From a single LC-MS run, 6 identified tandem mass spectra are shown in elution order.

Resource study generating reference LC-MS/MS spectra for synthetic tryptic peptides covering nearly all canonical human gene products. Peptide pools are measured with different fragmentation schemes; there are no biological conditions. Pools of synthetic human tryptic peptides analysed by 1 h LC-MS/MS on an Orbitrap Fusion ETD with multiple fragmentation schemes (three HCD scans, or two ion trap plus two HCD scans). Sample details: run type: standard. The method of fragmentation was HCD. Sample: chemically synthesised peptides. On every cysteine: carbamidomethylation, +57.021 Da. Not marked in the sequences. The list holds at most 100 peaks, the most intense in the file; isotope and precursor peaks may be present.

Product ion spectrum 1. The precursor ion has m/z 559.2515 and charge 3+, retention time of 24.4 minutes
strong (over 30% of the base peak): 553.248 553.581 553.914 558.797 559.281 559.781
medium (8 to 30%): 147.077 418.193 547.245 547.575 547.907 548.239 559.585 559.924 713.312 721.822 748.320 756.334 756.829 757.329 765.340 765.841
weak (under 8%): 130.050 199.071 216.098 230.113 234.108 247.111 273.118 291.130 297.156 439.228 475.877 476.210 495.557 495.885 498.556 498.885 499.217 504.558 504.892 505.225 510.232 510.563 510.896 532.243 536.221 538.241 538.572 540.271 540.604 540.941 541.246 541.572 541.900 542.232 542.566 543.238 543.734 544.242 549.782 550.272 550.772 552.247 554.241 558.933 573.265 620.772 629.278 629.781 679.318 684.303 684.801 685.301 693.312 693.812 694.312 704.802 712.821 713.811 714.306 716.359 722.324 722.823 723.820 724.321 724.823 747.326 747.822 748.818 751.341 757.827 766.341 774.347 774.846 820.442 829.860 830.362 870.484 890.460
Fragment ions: 147.077 -> y1 | 234.108 -> y2 | 291.130 -> y3 | 573.265 -> y6 | 723.820 -> y12^2 | 774.347 -> y13^2 | 230.113 -> b2 | 552.247 -> b8^2 | 629.278 -> b10^2 | 693.312 -> b11^2 | 721.822 -> b12^2 | 765.340 -> b13^2 | 130.050 -> y1-NH3 | 216.098 -> y2-H2O | 273.118 -> y3-H2O | 543.734 -> b8-NH3^2 | 620.772 -> b10-NH3^2 | 684.303 -> b11-H2O^2 | 684.801 -> b11-NH3^2 | 712.821 -> b12-H2O^2 | 713.312 -> b12-NH3^2 | 756.334 -> b13-H2O^2 | 756.829 -> b13-NH3^2 | 553.248 -> prec-H2O^3 | 553.581 -> prec-H2O^3 M+1 | 553.914 -> prec-H2O^3 M+2 | 629.781 -> b10^2 M+1 | 685.301 -> b11-NH3^2 M+1 | 693.812 -> b11^2 M+1 | 694.312 -> b11^2 M+2 | 713.811 -> b12-NH3^2 M+1 | 714.306 -> b12-NH3^2 M+2 | 722.324 -> b12^2 M+1 | 722.823 -> b12^2 M+2 | 724.321 -> y12^2 M+1 | 724.823 -> y12^2 M+2 | 757.329 -> b13-NH3^2 M+1 | 757.827 -> b13-NH3^2 M+2 | 765.841 -> b13^2 M+1 | 766.341 -> b13^2 M+2 | 774.846 -> y13^2 M+1
Candidate: QTWSRFHCPGQGSQ
Estimated confidence: very strong, 99%
Precursor error: +0.3 ppm
Measured neutral mass: 1674.733 Da

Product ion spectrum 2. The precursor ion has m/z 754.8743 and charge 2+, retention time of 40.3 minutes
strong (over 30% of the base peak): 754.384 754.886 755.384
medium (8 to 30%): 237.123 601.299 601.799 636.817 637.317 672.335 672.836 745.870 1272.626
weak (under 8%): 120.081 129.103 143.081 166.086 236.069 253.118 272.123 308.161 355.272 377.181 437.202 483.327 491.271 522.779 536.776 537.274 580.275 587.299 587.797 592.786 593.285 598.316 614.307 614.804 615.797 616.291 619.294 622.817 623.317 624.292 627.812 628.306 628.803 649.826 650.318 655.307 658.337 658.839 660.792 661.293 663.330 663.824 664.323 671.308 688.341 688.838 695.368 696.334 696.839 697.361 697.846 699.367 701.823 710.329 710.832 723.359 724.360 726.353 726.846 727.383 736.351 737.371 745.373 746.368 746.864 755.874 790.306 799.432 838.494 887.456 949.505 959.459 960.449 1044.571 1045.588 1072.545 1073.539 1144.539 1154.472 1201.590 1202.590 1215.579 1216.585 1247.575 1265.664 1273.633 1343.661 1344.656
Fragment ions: 166.086 -> y1 | 237.123 -> y2 | 308.161 -> y3 | 437.202 -> y4 | 1154.472 -> y10 | 355.272 -> b3 | 483.327 -> b4 | 799.432 -> b7 | 959.459 -> b8 | 1072.545 -> b9 | 536.776 -> b9^2 | 1201.590 -> b10 | 601.299 -> b10^2 | 1272.626 -> b11 | 636.817 -> b11^2 | 1343.661 -> b12 | 672.335 -> b12^2 | 592.786 -> b10-NH3^2 | 627.812 -> b11-H2O^2 | 628.306 -> b11-NH3^2 | 663.330 -> b12-H2O^2 | 663.824 -> b12-NH3^2 | 745.870 -> prec-H2O^2 | 143.081 -> int(AA) | 272.123 -> int(EAA) | 120.081 -> immonium F | 537.274 -> b9^2 M+1 | 593.285 -> b10-NH3^2 M+1 | 601.799 -> b10^2 M+1 | 628.803 -> b11-NH3^2 M+1 | 637.317 -> b11^2 M+1 | 664.323 -> b12-NH3^2 M+1 | 672.836 -> b12^2 M+1 | 746.368 -> prec-H2O^2 M+1 | 746.864 -> prec-H2O^2 M+2 | 1202.590 -> b10 M+1 | 1273.633 -> b11 M+1 | 1344.656 -> b12 M+1
Candidate: KILQSNDCIEAAF
Estimated confidence: very strong, 99%
Precursor error: -0.0 ppm
Measured neutral mass: 1507.734 Da

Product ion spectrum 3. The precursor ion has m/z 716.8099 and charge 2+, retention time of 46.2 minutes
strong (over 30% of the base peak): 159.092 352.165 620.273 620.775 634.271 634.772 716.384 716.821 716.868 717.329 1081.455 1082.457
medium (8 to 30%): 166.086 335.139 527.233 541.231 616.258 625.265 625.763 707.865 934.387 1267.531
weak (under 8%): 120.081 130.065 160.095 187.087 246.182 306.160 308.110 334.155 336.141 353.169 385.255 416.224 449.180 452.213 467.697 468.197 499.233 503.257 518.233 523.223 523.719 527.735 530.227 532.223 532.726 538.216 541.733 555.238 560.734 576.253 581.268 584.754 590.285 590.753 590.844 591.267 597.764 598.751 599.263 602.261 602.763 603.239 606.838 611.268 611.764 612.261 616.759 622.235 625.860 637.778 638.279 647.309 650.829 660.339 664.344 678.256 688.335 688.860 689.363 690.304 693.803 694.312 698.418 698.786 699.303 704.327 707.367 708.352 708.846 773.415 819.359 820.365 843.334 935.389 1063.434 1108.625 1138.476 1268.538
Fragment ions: 166.086 -> y1 | 352.165 -> y2 | 499.233 -> y3 | 843.334 -> y7 | 637.778 -> y11^2 | 416.224 -> b4 | 503.257 -> b5 | 590.285 -> b6 | 647.309 -> b7 | 704.327 -> b8 | 819.359 -> b9 | 934.387 -> b10 | 467.697 -> b10^2 | 1081.455 -> b11 | 541.231 -> b11^2 | 1267.531 -> b12 | 634.271 -> b12^2 | 334.155 -> y2-H2O | 1063.434 -> b11-H2O | 532.223 -> b11-H2O^2 | 625.265 -> b12-H2O^2 | 449.180 -> int(DFW) | 120.081 -> immonium F | 159.092 -> immonium W | 160.095 -> immonium W M+1 | 353.169 -> y2 M+1 | 468.197 -> b10^2 M+1 | 532.726 -> b11-H2O^2 M+1 | 541.733 -> b11^2 M+1 | 625.763 -> b12-H2O^2 M+1 | 634.772 -> b12^2 M+1 | 638.279 -> y11^2 M+1 | 820.365 -> b9 M+1 | 935.389 -> b10 M+1 | 1082.457 -> b11 M+1 | 1268.538 -> b12 M+1
Candidate: ASTRSSGGDDFWF
Estimated confidence: very strong, 99%
Precursor error: -0.2 ppm
Measured neutral mass: 1431.605 Da

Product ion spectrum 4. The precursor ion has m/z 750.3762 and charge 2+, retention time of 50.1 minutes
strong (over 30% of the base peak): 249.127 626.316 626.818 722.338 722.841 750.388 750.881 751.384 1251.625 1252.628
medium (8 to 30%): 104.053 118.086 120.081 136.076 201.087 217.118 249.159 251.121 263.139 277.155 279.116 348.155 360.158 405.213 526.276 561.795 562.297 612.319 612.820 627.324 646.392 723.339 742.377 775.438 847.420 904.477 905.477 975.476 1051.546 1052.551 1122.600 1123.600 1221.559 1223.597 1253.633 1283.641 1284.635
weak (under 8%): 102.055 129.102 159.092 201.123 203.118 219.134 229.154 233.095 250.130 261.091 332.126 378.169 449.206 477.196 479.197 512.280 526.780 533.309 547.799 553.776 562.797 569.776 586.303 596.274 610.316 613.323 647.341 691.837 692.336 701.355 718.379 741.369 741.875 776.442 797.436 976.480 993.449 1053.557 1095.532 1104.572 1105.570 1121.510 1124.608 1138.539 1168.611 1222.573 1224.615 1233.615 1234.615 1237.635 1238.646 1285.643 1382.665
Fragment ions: 118.086 -> y1 | 249.127 -> y2 | 378.169 -> y3 | 449.206 -> y4 | 596.274 -> y5 | 1095.532 -> y9 | 1223.597 -> y10 | 277.155 -> b2 | 405.213 -> b3 | 533.309 -> b4 | 646.392 -> b5 | 775.438 -> b6 | 904.477 -> b7 | 1051.546 -> b8 | 526.276 -> b8^2 | 561.795 -> b9^2 | 1251.625 -> b10 | 626.316 -> b10^2 | 1382.665 -> b11 | 691.837 -> b11^2 | 360.158 -> y3-H2O | 1104.572 -> b9-H2O | 1233.615 -> b10-H2O | 249.159 -> a2 | 741.369 -> prec-H2O^2 | 201.087 -> int(AE) | 233.095 -> int(EM-CO) | 261.091 -> int(EM) | 332.126 -> int(AEM) | 348.155 -> int(EFA) | 477.196 -> int(EEFA) | 479.197 -> int(FAEM) | 102.055 -> immonium E | 104.053 -> immonium M | 120.081 -> immonium F | 136.076 -> immonium Y | 250.130 -> y2 M+1 | 526.780 -> b8^2 M+1 | 562.297 -> b9^2 M+1 | 562.797 -> b9^2 M+2 | 626.818 -> b10^2 M+1 | 627.324 -> b10^2 M+2 | 692.336 -> b11^2 M+1 | 741.875 -> prec-H2O^2 M+1 | 742.377 -> prec-H2O^2 M+2 | 776.442 -> b6 M+1 | 905.477 -> b7 M+1 | 1052.551 -> b8 M+1 | 1053.557 -> b8 M+2 | 1105.570 -> b9-H2O M+1 | 1234.615 -> b10-H2O M+1 | 1252.628 -> b10 M+1 | 1253.633 -> b10 M+2
Candidate: YLQKIEEFAEMV
Estimated confidence: very strong, 99%
Precursor error: +0.1 ppm
Measured neutral mass: 1498.738 Da

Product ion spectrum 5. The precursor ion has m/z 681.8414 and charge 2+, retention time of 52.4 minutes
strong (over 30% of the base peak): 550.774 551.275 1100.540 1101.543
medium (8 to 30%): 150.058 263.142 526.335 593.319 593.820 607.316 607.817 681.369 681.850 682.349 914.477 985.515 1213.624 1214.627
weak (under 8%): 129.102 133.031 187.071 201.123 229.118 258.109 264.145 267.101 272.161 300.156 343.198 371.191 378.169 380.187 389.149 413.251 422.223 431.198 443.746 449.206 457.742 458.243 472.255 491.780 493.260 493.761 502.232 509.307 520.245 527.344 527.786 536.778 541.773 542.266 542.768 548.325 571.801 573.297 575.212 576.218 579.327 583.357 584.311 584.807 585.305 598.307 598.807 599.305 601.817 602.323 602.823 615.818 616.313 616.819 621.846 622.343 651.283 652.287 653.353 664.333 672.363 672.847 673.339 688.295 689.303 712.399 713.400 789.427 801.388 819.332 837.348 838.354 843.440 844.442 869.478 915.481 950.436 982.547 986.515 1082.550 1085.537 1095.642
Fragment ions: 150.058 -> y1 | 263.142 -> y2 | 378.169 -> y3 | 449.206 -> y4 | 520.245 -> y5 | 651.283 -> y6 | 837.348 -> y8 | 950.436 -> y9 | 413.251 -> b4 | 526.335 -> b5 | 583.357 -> b6 | 712.399 -> b7 | 843.440 -> b8 | 422.223 -> b8^2 | 914.477 -> b9 | 457.742 -> b9^2 | 985.515 -> b10 | 493.260 -> b10^2 | 1100.540 -> b11 | 550.774 -> b11^2 | 1213.624 -> b12 | 607.316 -> b12^2 | 431.198 -> y4-H2O | 502.232 -> y5-H2O | 819.332 -> y8-H2O | 509.307 -> b5-NH3 | 541.773 -> b11-H2O^2 | 542.266 -> b11-NH3^2 | 598.307 -> b12-H2O^2 | 598.807 -> b12-NH3^2 | 187.071 -> int(GE) | 201.123 -> int(DI-CO) | 229.118 -> int(DI) | 258.109 -> int(AAD) | 300.156 -> int(IGE) | 371.191 -> int(AADI) | 389.149 -> int(GEMA) | 264.145 -> y2 M+1 | 458.243 -> b9^2 M+1 | 493.761 -> b10^2 M+1 | 542.768 -> b11-NH3^2 M+1 | 551.275 -> b11^2 M+1 | 599.305 -> b12-NH3^2 M+1 | 607.817 -> b12^2 M+1 | 652.287 -> y6 M+1 | 713.400 -> b7 M+1 | 838.354 -> y8 M+1 | 844.442 -> b8 M+1 | 915.481 -> b9 M+1 | 986.515 -> b10 M+1 | 1101.543 -> b11 M+1 | 1214.627 -> b12 M+1
Candidate: KGNLIGEMAADIM
Estimated confidence: very strong, 99%
Precursor error: -0.0 ppm
Measured neutral mass: 1361.668 Da

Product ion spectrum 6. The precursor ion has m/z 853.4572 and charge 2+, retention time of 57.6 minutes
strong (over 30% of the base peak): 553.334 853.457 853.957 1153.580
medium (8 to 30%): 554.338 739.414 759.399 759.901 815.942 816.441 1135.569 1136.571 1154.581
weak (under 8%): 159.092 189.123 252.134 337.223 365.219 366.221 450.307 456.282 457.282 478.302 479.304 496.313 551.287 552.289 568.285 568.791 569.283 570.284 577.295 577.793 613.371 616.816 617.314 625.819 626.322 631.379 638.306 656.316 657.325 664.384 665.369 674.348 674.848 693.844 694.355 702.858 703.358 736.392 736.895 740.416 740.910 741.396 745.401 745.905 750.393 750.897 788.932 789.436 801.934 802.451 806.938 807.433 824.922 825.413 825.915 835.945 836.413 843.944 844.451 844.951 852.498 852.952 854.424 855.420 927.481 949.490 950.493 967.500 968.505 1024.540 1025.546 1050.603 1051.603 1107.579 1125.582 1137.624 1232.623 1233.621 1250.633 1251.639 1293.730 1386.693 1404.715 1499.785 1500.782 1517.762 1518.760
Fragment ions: 189.123 -> y2 | 456.282 -> y5 | 553.334 -> y6 | 739.414 -> y7 | 1050.603 -> y10 | 1137.624 -> y11 | 1293.730 -> y12 | 788.932 -> y14^2 | 569.283 -> b4 | 656.316 -> b5 | 967.500 -> b8 | 1153.580 -> b9 | 577.295 -> b9^2 | 1250.633 -> b10 | 625.819 -> b10^2 | 674.348 -> b11^2 | 1404.715 -> b12 | 702.858 -> b12^2 | 759.399 -> b13^2 | 815.942 -> b14^2 | 638.306 -> b5-H2O | 836.413 -> b7-H2O | 949.490 -> b8-H2O | 1135.569 -> b9-H2O | 568.285 -> b9-H2O^2 | 1232.623 -> b10-H2O | 616.816 -> b10-H2O^2 | 1386.693 -> b12-H2O | 1499.785 -> b13-H2O | 750.393 -> b13-H2O^2 | 806.938 -> b14-H2O^2 | 1125.582 -> a9 | 844.451 -> prec-H2O^2 | 853.457 -> prec^2 | 252.134 -> int(PPG) | 365.219 -> int(PPGL) | 478.302 -> int(PPGLL) | 159.092 -> immonium W | 366.221 -> int(PPGL) M+1 | 457.282 -> y5 M+1 | 479.304 -> int(PPGLL) M+1 | 554.338 -> y6 M+1 | 568.791 -> b9-H2O^2 M+1 | 570.284 -> b4 M+1 | 577.793 -> b9^2 M+1 | 617.314 -> b10-H2O^2 M+1 | 626.322 -> b10^2 M+1 | 657.325 -> b5 M+1 | 674.848 -> b11^2 M+1 | 703.358 -> b12^2 M+1 | 740.416 -> y7 M+1 | 750.897 -> b13-H2O^2 M+1 | 759.901 -> b13^2 M+1 | 789.436 -> y14^2 M+1 | 807.433 -> b14-H2O^2 M+1 | 816.441 -> b14^2 M+1 | 844.951 -> prec-H2O^2 M+1 | 853.957 -> prec^2 M+1 | 950.493 -> b8-H2O M+1 | 968.505 -> b8 M+1 | 1051.603 -> y10 M+1 | 1136.571 -> b9-H2O M+1 | 1154.581 -> b9 M+1 | 1233.621 -> b10-H2O M+1 | 1251.639 -> b10 M+1 | 1500.782 -> b13-H2O M+1
Candidate: EPWRSPTLWPPGLLG
Estimated confidence: very strong, 99%
Precursor error: +0.6 ppm
Measured neutral mass: 1704.900 Da